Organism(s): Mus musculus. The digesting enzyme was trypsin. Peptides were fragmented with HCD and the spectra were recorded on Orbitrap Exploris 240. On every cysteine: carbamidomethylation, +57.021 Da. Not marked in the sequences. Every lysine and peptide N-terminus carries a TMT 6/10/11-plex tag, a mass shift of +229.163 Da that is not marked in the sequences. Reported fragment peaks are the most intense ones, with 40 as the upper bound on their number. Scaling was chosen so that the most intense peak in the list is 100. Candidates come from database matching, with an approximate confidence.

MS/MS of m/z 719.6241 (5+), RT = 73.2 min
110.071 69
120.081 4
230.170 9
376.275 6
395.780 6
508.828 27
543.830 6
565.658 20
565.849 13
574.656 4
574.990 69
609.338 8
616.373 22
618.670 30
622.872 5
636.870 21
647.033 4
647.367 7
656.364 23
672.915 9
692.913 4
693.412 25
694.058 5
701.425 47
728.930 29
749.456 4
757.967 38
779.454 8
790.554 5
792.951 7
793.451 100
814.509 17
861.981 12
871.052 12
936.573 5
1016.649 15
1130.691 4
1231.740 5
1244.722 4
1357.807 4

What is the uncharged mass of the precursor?
Neutral mass = 5 × (m/z − 1.00728) = 3593.084 Da.

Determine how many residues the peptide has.
Peptide length = 24 residues.

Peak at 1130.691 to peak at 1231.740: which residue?
The gap comes to 101.049. The residue that fits is threonine (T), residue mass 101.048.

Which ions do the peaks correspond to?
  793.451 b_10++
  110.071 H immonium
  574.990 b_11+++
  701.425 y_9++
  757.967 y_10++
  618.670 b_12+++
  728.930 b_9++
  508.828 y_5++
  693.412 b_8++
  656.364 b_13+++
  616.373 y_7++
  636.870 b_7++
  814.509 y_11++
  1016.649 y_5+
  565.849 y_6++
  861.981 b_11++
  871.052 y_12++
  230.170 cleaved tag
  672.915 y_8++
  395.780 y_3++
  376.275 y_1+
  543.830 b_6++
  790.554 y_3+
  694.058 b_14+++
  1231.740 y_7+
  936.573 y_13++
  692.913 y_9-NH3++
  1130.691 y_6+
  749.456 y_10-NH3++

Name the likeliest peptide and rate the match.
LAKEEGWLAEHMLILGITNPEGKK
Probability correct: 99%

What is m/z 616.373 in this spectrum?
Ion y_7++ is the peak at m/z 616.373: the last 7 residues (TNPEGKK), charge 2+.